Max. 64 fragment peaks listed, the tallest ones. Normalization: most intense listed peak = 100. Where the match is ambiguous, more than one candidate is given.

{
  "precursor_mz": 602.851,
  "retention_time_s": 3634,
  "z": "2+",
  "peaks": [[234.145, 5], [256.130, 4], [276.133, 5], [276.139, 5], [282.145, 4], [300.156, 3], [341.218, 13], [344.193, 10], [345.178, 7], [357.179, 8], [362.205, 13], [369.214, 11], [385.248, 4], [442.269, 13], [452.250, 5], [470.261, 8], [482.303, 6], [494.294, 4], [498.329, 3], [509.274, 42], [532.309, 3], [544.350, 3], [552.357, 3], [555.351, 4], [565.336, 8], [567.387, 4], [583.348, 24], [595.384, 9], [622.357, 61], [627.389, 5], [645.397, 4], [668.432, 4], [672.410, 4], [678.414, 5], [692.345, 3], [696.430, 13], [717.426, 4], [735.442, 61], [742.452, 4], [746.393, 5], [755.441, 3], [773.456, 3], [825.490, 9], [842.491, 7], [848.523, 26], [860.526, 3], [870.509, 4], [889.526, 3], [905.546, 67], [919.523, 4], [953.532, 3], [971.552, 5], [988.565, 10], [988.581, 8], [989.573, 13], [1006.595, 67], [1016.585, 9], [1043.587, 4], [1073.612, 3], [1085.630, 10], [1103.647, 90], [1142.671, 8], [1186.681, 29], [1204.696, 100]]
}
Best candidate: TPTGLLLFQSK [0.99]
Modifications: none
Share of listed intensity explained: 82%
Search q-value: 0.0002
Observed mass: 1203.687 Da
Fragment ions: y2 (234.145), internal-PTG (256.130), internal-FQ (276.133), b3-H2O (282.145), b3 (300.156), y3-H2O (344.193), y3-NH3 (345.178), b4 (357.179), y3 (362.205), internal-PTGL (369.214), internal-TGLL (385.248), a5 (442.269), b5-H2O (452.250), b5 (470.261), y4 (509.274), a6 (555.351), b6-H2O (565.336), b6 (583.348), internal-PTGLLL (595.384), y5 (622.357), a7 (668.432), b7-H2O (678.414), b7 (696.430), y6-H2O (717.426), y6 (735.442), b8-H2O (825.490), y7 (848.523), y8 (905.546), b9 (971.552), y9-H2O (988.581), y9-NH3 (989.573), y9 (1006.595), y10-H2O (1085.630), y10 (1103.647), prec (1204.696)

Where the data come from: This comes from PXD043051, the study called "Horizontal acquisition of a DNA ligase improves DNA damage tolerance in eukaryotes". Material from Adineta vaga was analysed. Sample details: material: whole animal soluble protein extract. The protein sample was treated with trypsin for digestion. Data acquired on timsTOF Pro.